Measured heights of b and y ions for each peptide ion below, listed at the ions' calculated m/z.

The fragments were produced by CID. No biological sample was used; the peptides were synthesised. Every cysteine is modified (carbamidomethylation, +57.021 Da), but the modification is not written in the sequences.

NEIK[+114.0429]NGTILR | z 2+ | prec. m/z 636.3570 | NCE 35
244.093 18 b2
288.203 20 y2
357.177 37 b3
401.287 14 y3
436.217 1 b7++
458.272 10 y7++
502.335 11 y4
514.814 100 y8++
549.301 4 b9++
559.356 36 y5
579.336 35 y9++
599.315 22 b4
673.399 59 y6
713.358 5 b5
770.379 4 b6
871.427 3 b7
915.537 56 y7
984.511 12 b8
1028.621 23 y8
1097.595 11 b9

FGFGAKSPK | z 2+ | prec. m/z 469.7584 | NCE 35
147.113 4 y1
205.097 19 b2
244.166 12 y2
294.179 3 y6++
331.198 25 y3
352.166 8 b3
367.713 100 y7++
396.224 74 y8++
409.187 4 b4
459.293 11 y4
480.224 11 b5
530.330 13 y5
587.351 75 y6
608.319 11 b6
695.351 18 b7
734.420 29 y7
791.441 17 y8
792.404 13 b8

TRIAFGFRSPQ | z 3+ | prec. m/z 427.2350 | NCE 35
129.582 1 b2++
147.076 5 y1
221.642 4 b4++
244.129 14 y2
258.156 2 b2
295.176 29 b5++
317.669 37 y5++
323.687 34 b6++
331.161 15 y3
346.180 100 y6++
371.240 5 b3
397.221 39 b7++
419.714 16 y7++
442.277 41 b4
455.233 2 y8++
475.272 33 b8++
487.262 36 y4
511.775 3 y9++
518.788 54 b9++
567.314 12 b10++
589.346 52 b5
634.331 31 y5
646.367 27 b6
691.352 36 y6
838.421 2 y7

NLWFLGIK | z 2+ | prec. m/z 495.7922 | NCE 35
228.134 20 b2
317.218 4 y3
382.229 2 y6++
414.214 13 b3
430.302 3 y4
438.771 6 y7++
561.282 2 b4
577.371 24 y5
674.366 2 b5
763.450 100 y6
844.472 3 b7

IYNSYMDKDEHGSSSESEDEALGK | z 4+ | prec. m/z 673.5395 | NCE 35
204.134 6 y2
277.155 6 b2
316.666 6 y6++
317.218 4 y3
381.187 5 y7++
388.255 10 y4
391.198 2 b3
424.703 29 y8++
466.199 4 b11+++
478.230 4 b4
485.207 4 b12+++
489.225 2 y9++
508.231 2 b8++
514.217 2 b13+++
517.298 18 y5
521.225 4 y15+++
532.741 33 y10++
543.228 6 b14+++
559.568 5 y16+++
565.745 7 b9++
572.239 11 b15+++
576.257 5 y11++
602.266 7 y17+++
615.253 40 b16+++
619.773 11 y12++
630.266 10 b10++
632.325 88 y6
641.293 17 b5
644.263 36 b17+++
648.284 11 y13++
684.288 2 y19+++
687.278 13 b18+++
698.796 2 b11++
716.813 1 y14++
725.620 17 b19+++
727.306 2 b12++
738.643 7 y20+++
761.368 25 y7
767.654 5 y21+++
768.634 16 b20+++
770.822 7 b13++
772.333 5 b6
781.334 5 y15++
792.313 31 b21+++
805.668 46 y22+++
814.338 40 b14++
830.008 45 b22+++
838.848 4 y16++
848.400 47 y8
849.015 35 b23+++
857.854 22 b15++
860.022 12 y23+++
887.360 4 b7
922.376 100 b16++
960.409 4 y18++
965.892 14 b17++
977.442 1 y9
1030.413 12 b18++
1064.474 1 y10
1087.926 5 b19++
1130.482 2 b9
1152.448 5 b20++
1187.966 19 b21++

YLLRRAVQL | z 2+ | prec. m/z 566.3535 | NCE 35
260.160 10 y2
277.155 20 b2
351.724 30 b5++
387.243 20 b6++
428.280 30 y7++
436.777 30 b7++
500.806 90 b8++
546.340 10 b4
586.367 20 y5
855.552 100 y7

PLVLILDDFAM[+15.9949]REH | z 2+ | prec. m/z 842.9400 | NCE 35
310.213 39 b3
423.297 52 b4
441.220 17 y3
536.381 52 b5
575.253 4 y9++
588.256 22 y4
649.465 30 b6
659.293 26 y5
688.337 30 y11++
700.884 13 b12++
737.872 39 y12++
764.492 57 b7
765.405 30 b13++
794.414 9 y13++
806.361 91 y6
879.519 57 b8
921.388 70 y7
1026.587 4 b9
1036.415 74 y8
1097.624 9 b10
1149.499 100 y9
1244.660 9 b11
1262.583 39 y10
1375.667 22 y11
1400.761 13 b12
1529.803 52 b13

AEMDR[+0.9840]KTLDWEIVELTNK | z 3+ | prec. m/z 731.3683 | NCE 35
261.156 10 y2
302.623 2 b5++
362.203 17 y3
447.154 12 b4
473.737 4 b8++
475.287 20 y4
531.250 10 b9++
566.306 18 y9++
604.240 49 b5
623.819 7 y10++
624.290 16 b10++
680.361 33 y11++
688.811 70 b11++
703.398 100 y6
730.885 1 y12++
745.353 24 b12++
794.933 43 y13++
816.483 42 y7
833.382 5 b7
859.409 41 b14++
873.475 18 y14++
915.951 32 b15++
930.989 24 y15++
945.525 19 y8
946.466 12 b8
966.475 16 b16++
996.509 17 y16++
1023.496 12 b17++
1061.493 20 b9
1131.604 10 y9
1246.631 7 y10
1247.573 3 b10
1359.715 1 y11
1376.615 3 b11
1489.699 2 b12

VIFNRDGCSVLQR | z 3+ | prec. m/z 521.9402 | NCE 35
213.160 6 b2
416.262 6 y3
481.729 2 b8++
515.330 2 y4
574.779 4 b10++
602.362 5 y5
676.330 100 y11++
732.872 3 y12++

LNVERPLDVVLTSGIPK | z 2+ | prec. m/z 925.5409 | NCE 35
414.271 1 y4
501.303 2 y5
518.793 3 b9++
568.327 5 b10++
602.351 4 y6
612.346 6 b5
624.869 4 b11++
675.393 6 b12++
697.922 8 y13++
709.399 3 b6
715.435 4 y7
747.420 4 b14++
803.962 2 b15++
811.977 1 y15++
814.503 2 y8
822.483 3 b7
868.999 2 y16++
913.572 19 y9
937.510 29 b8
1028.599 1 y10
1036.579 8 b9
1135.647 16 b10
1238.735 8 y12
1248.731 13 b11
1349.779 5 b12
1436.811 3 b13
1493.832 12 b14
1606.916 100 b15

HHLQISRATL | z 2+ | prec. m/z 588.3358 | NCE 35
275.125 47 b2
388.209 6 b3
394.735 1 y7++
436.746 12 b7++
460.288 4 y4
472.265 13 b8++
516.268 7 b4
519.806 87 y9++
522.789 48 b9++
547.320 13 y5
629.352 6 b5
660.404 11 y6
716.384 1 b6
788.462 38 y7
901.547 100 y8
943.522 1 b8
1038.605 8 y9

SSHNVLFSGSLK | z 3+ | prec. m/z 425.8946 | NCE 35
246.145 5 y5++
263.124 3 b5++
319.679 84 y6++
347.229 2 y3
376.221 7 y7++
393.201 18 b7++
404.250 12 y4
436.717 5 b8++
491.282 31 y5
525.242 12 b5
551.306 1 y10++
565.285 1 b11++
638.351 100 y6
751.435 2 y7
785.394 2 b7

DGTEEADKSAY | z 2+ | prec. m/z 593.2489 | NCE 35
182.081 24 y1
253.118 8 y2
274.103 2 b3
340.150 4 y3
392.180 1 y7++
403.146 5 b4
423.677 5 b8++
456.701 2 y8++
467.193 6 b9++
468.245 10 y4
502.712 17 b10++
507.225 6 y9++
532.189 8 b5
535.735 3 y10++
583.272 55 y5
603.226 4 b6
654.309 25 y6
718.253 8 b7
783.352 18 y7
846.348 11 b8
912.395 6 y8
933.380 19 b9
1004.417 100 b10